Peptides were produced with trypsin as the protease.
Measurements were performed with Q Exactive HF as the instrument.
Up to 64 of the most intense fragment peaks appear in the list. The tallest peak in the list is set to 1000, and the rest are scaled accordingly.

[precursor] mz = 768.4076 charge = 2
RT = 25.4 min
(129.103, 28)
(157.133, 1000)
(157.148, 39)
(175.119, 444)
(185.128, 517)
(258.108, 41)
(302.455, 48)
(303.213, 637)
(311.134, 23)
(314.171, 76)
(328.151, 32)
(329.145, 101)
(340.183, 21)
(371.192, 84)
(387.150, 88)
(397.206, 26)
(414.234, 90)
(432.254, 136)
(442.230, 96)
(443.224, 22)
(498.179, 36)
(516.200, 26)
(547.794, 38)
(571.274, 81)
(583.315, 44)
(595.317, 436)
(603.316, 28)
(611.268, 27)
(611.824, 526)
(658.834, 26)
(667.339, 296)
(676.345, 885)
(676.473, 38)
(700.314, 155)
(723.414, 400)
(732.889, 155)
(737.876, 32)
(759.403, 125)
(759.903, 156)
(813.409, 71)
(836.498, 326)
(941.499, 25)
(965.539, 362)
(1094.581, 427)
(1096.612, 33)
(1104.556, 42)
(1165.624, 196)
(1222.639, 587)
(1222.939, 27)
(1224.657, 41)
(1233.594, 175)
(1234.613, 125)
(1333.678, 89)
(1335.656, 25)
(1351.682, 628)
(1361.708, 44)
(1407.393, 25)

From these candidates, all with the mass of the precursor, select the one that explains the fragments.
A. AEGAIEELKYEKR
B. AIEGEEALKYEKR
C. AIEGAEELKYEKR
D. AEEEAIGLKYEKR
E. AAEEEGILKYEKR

Best fit: C
In terms of matched b and y ions, the counts are 20 for A, 22 for B, 25 for C, 13 for D and 13 for E.

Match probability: 0.99
Fragment matches: {"157.13": "a2", "676.35": "y11²⁺", "303.21": "y2", "1351.68": "y11", "1222.64": "y10", "611.82": "y10²⁺", "185.13": "b2", "175.12": "y1", "595.32": "y4", "1094.58": "y8", "723.41": "y5", "965.54": "y7", "836.50": "y6", "667.34": "y11-H2O²⁺", "1165.62": "y9", "1233.59": "b11", "759.90": "prec-H2O²⁺ M+1", "732.89": "y12²⁺", "700.31": "b7", "432.25": "y3", "759.40": "prec-H2O²⁺", "442.23": "b5", "414.23": "a5", "1333.68": "y11-H2O", "387.15": "int. EGAE", "371.19": "b4", "571.27": "b6", "314.17": "b3", "583.32": "y9²⁺", "1104.56": "b10", "258.11": "int. EGA", "547.79": "y8²⁺", "603.32": "y10-NH3²⁺", "941.50": "b9"}